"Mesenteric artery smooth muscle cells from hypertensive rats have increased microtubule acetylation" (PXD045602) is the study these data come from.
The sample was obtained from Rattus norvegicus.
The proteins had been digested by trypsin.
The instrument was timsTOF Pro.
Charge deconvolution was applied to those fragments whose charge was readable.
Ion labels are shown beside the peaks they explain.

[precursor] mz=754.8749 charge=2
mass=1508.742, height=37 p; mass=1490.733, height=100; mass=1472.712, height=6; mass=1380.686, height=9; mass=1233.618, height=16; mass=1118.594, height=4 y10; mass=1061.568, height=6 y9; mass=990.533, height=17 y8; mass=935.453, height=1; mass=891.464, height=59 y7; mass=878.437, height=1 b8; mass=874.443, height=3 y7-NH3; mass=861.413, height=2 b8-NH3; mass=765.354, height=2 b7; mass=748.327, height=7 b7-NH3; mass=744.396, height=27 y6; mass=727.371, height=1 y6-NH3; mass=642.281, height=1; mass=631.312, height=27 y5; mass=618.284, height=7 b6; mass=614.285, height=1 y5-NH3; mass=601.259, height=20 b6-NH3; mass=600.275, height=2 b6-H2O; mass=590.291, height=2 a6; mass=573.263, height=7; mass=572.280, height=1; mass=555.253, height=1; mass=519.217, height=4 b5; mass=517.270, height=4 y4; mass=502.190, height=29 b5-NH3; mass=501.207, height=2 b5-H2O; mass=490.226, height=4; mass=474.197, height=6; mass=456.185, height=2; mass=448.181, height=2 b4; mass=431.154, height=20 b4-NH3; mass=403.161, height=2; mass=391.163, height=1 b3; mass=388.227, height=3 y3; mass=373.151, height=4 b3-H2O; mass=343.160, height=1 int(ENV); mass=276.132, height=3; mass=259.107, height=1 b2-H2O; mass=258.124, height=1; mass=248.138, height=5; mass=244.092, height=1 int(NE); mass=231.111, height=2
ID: EFNGAVFINENVR
Confidence: secure, 99%
PTMs: none; Chemical formula: C67H101N19O21; Monoisotopic mass: 1507.7419 Da; Backbone bonds with an ion: 8 of 12; Protein: Glutamyl endopeptidase (sspA, P0C1U8); Position in protein: 259-271; Measured neutral mass: 1507.735 Da; Residues the ladder does not order: E1-N3, N11-R13